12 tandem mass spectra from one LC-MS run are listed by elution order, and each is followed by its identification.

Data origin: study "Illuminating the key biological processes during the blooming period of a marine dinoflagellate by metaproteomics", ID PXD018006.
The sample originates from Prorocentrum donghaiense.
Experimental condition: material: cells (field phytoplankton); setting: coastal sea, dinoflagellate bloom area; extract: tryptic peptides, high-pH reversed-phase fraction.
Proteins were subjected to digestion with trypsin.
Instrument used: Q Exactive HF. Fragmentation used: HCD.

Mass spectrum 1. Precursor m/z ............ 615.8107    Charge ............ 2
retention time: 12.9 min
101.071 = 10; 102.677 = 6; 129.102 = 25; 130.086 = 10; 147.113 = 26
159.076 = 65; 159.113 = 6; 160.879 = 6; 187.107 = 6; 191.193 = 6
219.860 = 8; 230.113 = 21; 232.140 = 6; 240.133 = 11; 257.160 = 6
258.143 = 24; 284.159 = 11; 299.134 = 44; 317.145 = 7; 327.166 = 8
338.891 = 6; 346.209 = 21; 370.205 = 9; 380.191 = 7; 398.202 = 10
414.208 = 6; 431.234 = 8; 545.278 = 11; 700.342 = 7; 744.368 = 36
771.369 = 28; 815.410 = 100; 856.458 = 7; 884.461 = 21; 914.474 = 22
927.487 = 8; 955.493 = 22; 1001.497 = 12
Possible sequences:
* TGASVAQANAQGR, very strong, 99%
PTMs: none
Mass error: -3.6 ppm
Intensity explained: 62%
Observed mass: 1229.607 Da
Peaks accounted for:
232.140,y2
431.234,y4
545.278,y5
744.368,y7
815.410,y8
914.474,y9
159.076,b2
230.113,b3
317.145,b4
414.208,y4-NH3
299.134,b4-H2O
398.202,b5-H2O
159.113,int. SV-CO
187.107,int. SV
240.133,int. ASV-H2O
258.143,int. ASV
370.205,int. VAQA
101.071,Imm-Q

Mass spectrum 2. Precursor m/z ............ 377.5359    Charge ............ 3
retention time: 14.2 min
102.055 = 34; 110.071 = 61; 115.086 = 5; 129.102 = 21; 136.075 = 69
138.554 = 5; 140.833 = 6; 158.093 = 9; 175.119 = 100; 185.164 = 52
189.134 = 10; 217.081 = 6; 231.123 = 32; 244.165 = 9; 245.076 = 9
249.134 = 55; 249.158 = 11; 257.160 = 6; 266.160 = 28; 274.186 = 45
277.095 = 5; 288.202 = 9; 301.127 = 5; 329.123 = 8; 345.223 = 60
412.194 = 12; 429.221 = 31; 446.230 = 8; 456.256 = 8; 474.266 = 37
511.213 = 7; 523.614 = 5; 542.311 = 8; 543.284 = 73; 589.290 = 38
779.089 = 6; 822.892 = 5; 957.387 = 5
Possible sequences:
* KHYIDEAVR, very strong, 99%
PTMs: none
Mass error: -1.9 ppm
Intensity explained: 69%
Observed mass: 1129.586 Da
Peaks accounted for:
175.119,y1
274.186,y2
345.223,y3
474.266,y4
589.290,y5
266.160,b2
429.221,b3
542.311,b4
158.093,y1-NH3
257.160,y2-NH3
456.256,y4-H2O
249.134,b2-NH3
412.194,b3-NH3
217.081,int. DE-CO
245.076,int. DE
301.127,int. HY
102.055,Imm-E
110.071,Imm-H
136.075,Imm-Y

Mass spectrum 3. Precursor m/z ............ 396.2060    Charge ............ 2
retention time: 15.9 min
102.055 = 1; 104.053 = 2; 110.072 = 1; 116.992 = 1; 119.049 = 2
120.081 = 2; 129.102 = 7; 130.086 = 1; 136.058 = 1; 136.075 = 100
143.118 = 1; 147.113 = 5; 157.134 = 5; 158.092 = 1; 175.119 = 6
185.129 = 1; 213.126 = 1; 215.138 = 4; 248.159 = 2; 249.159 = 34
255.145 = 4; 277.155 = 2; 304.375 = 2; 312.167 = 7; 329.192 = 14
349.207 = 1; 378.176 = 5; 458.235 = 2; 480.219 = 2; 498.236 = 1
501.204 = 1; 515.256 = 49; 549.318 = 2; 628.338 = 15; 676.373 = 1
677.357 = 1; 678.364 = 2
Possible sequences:
* YLGEGPR, strong, 85%
PTMs: none
Mass error: +0.1 ppm
Intensity explained: 81%
Observed mass: 790.397 Da
Peaks accounted for:
175.119,y1
329.192,y3
458.235,y4
515.256,y5
628.338,y6
277.155,b2
158.092,y1-NH3
255.145,y2-NH3
312.167,y3-NH3
498.236,y5-NH3
249.159,a2
102.055,Imm-E
136.075,Imm-Y

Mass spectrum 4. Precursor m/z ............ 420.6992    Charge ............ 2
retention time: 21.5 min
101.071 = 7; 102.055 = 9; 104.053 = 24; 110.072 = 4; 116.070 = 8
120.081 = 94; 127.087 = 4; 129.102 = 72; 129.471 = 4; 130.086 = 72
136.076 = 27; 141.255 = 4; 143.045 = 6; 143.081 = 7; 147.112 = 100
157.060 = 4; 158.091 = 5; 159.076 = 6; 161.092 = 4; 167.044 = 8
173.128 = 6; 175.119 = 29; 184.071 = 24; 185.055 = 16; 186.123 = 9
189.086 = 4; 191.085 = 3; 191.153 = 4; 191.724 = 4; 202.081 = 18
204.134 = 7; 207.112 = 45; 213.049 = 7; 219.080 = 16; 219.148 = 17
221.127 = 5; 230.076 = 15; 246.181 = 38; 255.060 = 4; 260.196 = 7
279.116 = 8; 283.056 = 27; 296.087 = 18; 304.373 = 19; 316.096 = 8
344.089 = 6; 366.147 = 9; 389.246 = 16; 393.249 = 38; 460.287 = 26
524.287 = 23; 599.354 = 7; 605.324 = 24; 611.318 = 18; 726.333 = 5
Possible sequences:
* NDSMFVK, strong, 85%
PTMs: none
Mass error: -1.1 ppm
Intensity explained: 56%
Observed mass: 839.384 Da
Peaks accounted for:
147.112,y1
246.181,y2
393.249,y3
524.287,y4
611.318,y5
230.076,b2
129.102,y1-H2O
130.086,y1-NH3
213.049,b2-NH3
202.081,a2
191.085,int. SM-CO
219.080,int. SM
279.116,int. MF
366.147,int. SMF
104.053,Imm-M
120.081,Imm-F

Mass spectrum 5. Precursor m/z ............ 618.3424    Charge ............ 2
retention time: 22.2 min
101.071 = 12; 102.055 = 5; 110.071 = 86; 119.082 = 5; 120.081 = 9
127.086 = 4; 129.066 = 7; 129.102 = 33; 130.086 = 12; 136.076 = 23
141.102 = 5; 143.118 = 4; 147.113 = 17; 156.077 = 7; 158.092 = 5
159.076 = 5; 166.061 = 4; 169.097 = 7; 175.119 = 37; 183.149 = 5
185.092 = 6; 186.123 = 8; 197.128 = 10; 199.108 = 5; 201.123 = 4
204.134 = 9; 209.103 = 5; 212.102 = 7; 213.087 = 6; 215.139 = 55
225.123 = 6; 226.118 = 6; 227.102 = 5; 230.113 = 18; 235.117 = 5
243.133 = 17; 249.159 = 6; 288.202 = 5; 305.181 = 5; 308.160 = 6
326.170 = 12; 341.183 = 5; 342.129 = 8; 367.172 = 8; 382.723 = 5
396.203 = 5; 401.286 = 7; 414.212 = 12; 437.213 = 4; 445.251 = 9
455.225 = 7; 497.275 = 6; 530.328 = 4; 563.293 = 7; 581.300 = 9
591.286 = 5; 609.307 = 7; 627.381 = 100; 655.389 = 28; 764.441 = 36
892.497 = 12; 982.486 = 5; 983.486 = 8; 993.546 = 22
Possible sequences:
* EITQHPEILR, very strong, 99%
PTMs: none
Mass error: +2.6 ppm
Intensity explained: 59%
Observed mass: 1234.670 Da
Peaks accounted for:
175.119,y1
288.202,y2
401.286,y3
530.328,y4
627.381,y5
764.441,y6
382.723,y6 2+
892.497,y7
993.546,y8
497.275,y8 2+
243.133,b2
158.092,y1-NH3
225.123,b2-H2O
326.170,b3-H2O
591.286,b5-H2O
102.055,a1
215.139,a2
199.108,int. PE-CO
212.102,int. TQ-H2O
227.102,int. PE
230.113,int. TQ
235.117,int. HP
367.172,int. TQH
101.071,Imm-Q
110.071,Imm-H

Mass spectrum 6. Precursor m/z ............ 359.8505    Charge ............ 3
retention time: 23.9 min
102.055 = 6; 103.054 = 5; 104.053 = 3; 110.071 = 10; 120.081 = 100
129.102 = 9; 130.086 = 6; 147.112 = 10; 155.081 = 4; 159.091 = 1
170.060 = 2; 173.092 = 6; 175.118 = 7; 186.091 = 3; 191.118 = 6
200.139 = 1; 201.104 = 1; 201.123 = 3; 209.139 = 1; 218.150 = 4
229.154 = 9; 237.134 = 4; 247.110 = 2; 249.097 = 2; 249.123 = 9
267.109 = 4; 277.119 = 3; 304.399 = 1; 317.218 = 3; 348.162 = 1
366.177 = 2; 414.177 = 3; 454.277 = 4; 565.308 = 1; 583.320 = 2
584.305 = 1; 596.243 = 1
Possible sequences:
* FEAFEHVAK, very strong, 99%
PTMs: none
Mass error: +0.5 ppm
Intensity explained: 77%
Observed mass: 1076.530 Da
Peaks accounted for:
147.112,y1
218.150,y2
317.218,y3
454.277,y4
583.320,y5
277.119,b2
129.102,y1-H2O
130.086,y1-NH3
200.139,y2-H2O
201.123,y2-NH3
565.308,y5-H2O
249.123,a2
209.139,int. HV-CO
237.134,int. HV
249.097,int. EH-H2O
267.109,int. EH
366.177,int. EHV
414.177,int. FEH
102.055,Imm-E
110.071,Imm-H
120.081,Imm-F

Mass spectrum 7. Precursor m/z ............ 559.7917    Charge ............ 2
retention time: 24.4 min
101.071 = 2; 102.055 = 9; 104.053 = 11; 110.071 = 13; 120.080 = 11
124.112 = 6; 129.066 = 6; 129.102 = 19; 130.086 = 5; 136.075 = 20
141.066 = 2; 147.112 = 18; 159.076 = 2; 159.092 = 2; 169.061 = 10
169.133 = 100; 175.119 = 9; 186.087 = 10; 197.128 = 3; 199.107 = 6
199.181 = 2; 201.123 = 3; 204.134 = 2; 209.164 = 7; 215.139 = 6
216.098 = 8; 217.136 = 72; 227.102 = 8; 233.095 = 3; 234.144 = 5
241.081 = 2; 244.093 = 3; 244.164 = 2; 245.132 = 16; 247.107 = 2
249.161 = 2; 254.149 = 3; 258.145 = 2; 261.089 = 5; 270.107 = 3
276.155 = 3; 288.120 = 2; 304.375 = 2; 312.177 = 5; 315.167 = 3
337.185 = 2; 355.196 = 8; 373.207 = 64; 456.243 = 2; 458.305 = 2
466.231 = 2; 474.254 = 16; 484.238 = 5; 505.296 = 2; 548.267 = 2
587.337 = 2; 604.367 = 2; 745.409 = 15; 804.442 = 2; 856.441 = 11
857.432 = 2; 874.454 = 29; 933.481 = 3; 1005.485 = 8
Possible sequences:
* LMEGTLTPEK, very strong, 99%
PTMs: none
Mass error: -0.1 ppm
Intensity explained: 57%
Observed mass: 1117.569 Da
Peaks accounted for:
147.112,y1
276.155,y2
373.207,y3
474.254,y4
587.337,y5
745.409,y7
874.454,y8
1005.485,y9
245.132,b2
129.102,y1-H2O
130.086,y1-NH3
258.145,y2-H2O
355.196,y3-H2O
456.243,y4-H2O
856.441,y8-H2O
857.432,y8-NH3
217.136,a2
141.066,int. GT-H2O
159.076,int. GT
197.128,int. TL-H2O
199.107,int. TP
215.139,int. TL
227.102,int. PE
233.095,int. ME-CO
261.089,int. ME
270.107,int. EGT-H2O
288.120,int. EGT
102.055,Imm-E
104.053,Imm-M

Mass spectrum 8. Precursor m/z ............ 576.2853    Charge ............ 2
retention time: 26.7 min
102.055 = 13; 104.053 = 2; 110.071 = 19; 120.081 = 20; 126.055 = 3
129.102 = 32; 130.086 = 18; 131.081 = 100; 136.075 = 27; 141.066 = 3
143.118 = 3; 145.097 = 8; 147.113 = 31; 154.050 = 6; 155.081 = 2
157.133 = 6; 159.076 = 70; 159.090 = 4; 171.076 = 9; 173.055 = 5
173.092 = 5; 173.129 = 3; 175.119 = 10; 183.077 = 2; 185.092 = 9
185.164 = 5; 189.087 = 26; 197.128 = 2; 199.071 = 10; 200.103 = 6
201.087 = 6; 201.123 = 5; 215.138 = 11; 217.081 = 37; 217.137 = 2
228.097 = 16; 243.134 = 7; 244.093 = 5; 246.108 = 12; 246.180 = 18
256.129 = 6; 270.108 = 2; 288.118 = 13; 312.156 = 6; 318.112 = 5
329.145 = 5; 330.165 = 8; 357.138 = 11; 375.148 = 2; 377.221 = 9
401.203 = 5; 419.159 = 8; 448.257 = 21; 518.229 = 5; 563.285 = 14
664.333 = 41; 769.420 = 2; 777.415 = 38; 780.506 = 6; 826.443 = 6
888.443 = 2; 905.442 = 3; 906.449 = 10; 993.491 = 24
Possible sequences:
* SASELTDAMVK, very strong, 99%
PTMs: none
Mass error: +1.8 ppm
Intensity explained: 74%
Observed mass: 1150.556 Da
Peaks accounted for:
147.113,y1
246.180,y2
377.221,y3
448.257,y4
563.285,y5
664.333,y6
777.415,y7
993.491,y9
159.076,b2
246.108,b3
375.148,b4
129.102,y1-H2O
130.086,y1-NH3
888.443,y8-H2O
141.066,b2-H2O
228.097,b3-H2O
357.138,b4-H2O
131.081,a2
189.087,int. SE-CO
197.128,int. LT-H2O
199.071,int. SE-H2O
215.138,int. LT
217.081,int. SE
243.134,int. EL
270.108,int. ASE-H2O
288.118,int. ASE
312.156,int. SEL-H2O
318.112,int. DAM
330.165,int. SEL
401.203,int. ASEL
419.159,int. TDAM
102.055,Imm-E
104.053,Imm-M

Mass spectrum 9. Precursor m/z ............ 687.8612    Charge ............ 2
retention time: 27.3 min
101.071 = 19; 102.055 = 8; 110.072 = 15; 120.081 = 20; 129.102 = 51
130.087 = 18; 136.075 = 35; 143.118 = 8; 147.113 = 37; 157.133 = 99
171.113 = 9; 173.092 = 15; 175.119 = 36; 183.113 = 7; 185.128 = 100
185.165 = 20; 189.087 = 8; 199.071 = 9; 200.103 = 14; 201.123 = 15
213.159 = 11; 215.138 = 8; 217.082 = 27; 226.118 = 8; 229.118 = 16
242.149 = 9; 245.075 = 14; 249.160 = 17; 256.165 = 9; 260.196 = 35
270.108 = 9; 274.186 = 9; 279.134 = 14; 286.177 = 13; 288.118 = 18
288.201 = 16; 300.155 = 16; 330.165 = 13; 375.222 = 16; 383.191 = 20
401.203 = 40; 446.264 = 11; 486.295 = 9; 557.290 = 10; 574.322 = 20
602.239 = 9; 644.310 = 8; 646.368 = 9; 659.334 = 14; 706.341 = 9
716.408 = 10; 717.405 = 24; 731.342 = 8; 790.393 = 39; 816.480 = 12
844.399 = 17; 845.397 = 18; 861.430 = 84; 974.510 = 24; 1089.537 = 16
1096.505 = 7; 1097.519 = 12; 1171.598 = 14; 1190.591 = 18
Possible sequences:
* LASEIATDQADLK, very strong, 99%
PTMs: none
Mass error: +2.9 ppm
Intensity explained: 68%
Observed mass: 1373.708 Da
Peaks accounted for:
147.113,y1
260.196,y2
375.222,y3
446.264,y4
574.322,y5
790.393,y7
861.430,y8
974.510,y9
1190.591,y11
185.128,b2
401.203,b4
129.102,y1-H2O
130.087,y1-NH3
557.290,y5-NH3
844.399,y8-NH3
383.191,b4-H2O
1097.519,b11-H2O
157.133,a2
173.092,int. AT
189.087,int. SE-CO
199.071,int. SE-H2O
200.103,int. QA
201.123,int. DL-CO
217.082,int. SE
229.118,int. DL
270.108,int. ASE-H2O
286.177,int. IAT
288.118,int. ASE
300.155,int. ADL
330.165,int. SEI
101.071,Imm-Q
102.055,Imm-E
845.397,y8-NH3 13C

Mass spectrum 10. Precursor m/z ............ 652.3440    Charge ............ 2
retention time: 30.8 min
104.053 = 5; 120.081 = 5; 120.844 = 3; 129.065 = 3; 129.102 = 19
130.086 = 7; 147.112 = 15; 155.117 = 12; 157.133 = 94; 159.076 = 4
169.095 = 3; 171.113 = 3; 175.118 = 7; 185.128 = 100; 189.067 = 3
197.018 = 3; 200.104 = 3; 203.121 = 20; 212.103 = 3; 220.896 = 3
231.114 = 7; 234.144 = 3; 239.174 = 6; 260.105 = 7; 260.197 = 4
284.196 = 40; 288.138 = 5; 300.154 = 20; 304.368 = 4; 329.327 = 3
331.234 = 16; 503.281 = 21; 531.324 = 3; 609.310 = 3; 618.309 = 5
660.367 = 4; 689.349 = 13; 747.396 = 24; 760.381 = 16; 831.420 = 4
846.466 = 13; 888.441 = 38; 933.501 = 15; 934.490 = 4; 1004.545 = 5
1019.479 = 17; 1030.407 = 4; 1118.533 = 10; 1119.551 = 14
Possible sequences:
* ALDASVSEATAIR, strong, 95%
PTMs: none
Mass error: -3.4 ppm
Intensity explained: 47%
Observed mass: 1302.673 Da
Peaks accounted for:
175.118,y1
531.324,y5
660.367,y6
747.396,y7
846.466,y8
933.501,y9
1004.545,y10
1119.551,y11
185.128,b2
300.154,b3
157.133,a2
159.076,int. AS

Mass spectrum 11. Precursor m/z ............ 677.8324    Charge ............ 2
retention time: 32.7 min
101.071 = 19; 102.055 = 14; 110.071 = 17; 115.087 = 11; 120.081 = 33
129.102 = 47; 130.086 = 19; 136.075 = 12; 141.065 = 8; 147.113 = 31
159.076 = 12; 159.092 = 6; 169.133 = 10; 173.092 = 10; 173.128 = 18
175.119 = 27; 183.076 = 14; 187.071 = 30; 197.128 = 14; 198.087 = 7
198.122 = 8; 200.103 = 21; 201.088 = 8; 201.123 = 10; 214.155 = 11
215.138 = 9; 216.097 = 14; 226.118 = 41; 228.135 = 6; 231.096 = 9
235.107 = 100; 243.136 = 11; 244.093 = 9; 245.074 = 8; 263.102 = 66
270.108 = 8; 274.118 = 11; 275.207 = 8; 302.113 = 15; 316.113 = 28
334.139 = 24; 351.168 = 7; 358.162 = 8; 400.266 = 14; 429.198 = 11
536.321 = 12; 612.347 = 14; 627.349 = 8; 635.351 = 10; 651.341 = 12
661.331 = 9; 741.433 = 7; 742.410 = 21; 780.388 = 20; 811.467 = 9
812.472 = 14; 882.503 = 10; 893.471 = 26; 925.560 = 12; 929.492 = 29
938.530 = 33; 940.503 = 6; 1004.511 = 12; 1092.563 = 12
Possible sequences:
* DFAQLEDFNKK, very strong, 98%
PTMs: none
Mass error: -4.6 ppm
Intensity explained: 42%
Observed mass: 1353.650 Da
Peaks accounted for:
147.113,y1
275.207,y2
536.321,y4
651.341,y5
780.388,y6
893.471,y7
1092.563,y9
263.102,b2
334.139,b3
129.102,y1-H2O
130.086,y1-NH3
1004.511,y8-NH3
235.107,a2
358.162,int. LED
101.071,Imm-Q
102.055,Imm-E
120.081,Imm-F

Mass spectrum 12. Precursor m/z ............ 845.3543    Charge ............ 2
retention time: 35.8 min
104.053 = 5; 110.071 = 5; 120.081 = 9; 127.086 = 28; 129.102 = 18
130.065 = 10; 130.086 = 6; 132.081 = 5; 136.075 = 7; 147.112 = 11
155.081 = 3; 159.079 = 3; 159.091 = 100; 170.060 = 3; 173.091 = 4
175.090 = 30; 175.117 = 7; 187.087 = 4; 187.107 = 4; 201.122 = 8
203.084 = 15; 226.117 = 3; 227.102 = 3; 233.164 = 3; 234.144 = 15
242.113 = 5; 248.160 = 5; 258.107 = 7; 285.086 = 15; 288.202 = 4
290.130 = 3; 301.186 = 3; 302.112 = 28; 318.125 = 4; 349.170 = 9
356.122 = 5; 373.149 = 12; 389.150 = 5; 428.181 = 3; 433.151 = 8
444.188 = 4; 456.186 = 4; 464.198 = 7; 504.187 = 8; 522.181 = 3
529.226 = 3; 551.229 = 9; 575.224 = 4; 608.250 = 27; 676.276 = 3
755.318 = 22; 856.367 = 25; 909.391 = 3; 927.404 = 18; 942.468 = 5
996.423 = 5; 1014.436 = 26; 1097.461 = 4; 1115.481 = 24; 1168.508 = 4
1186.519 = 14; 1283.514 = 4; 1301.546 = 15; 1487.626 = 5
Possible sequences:
* AMWDATSATFGSDDSK, very strong, 99%
PTMs: none
Mass error: -2.8 ppm
Intensity explained: 74%
Observed mass: 1688.694 Da
Peaks accounted for:
147.112,y1
234.144,y2
349.170,y3
464.198,y4
551.229,y5
608.250,y6
755.318,y7
856.367,y8
927.404,y9
1014.436,y10
1115.481,y11
1186.519,y12
1301.546,y13
1487.626,y14
203.084,b2
504.187,b4
575.224,b5
676.276,b6
129.102,y1-H2O
130.086,y1-NH3
909.391,y9-H2O
996.423,y10-H2O
1168.508,y12-H2O
175.090,a2
155.081,int. AT-H2O
173.091,int. AT
290.130,int. MW-CO
302.112,int. WD
318.125,int. MW
373.149,int. WDA
433.151,int. MWD
104.053,Imm-M
120.081,Imm-F
159.091,Imm-W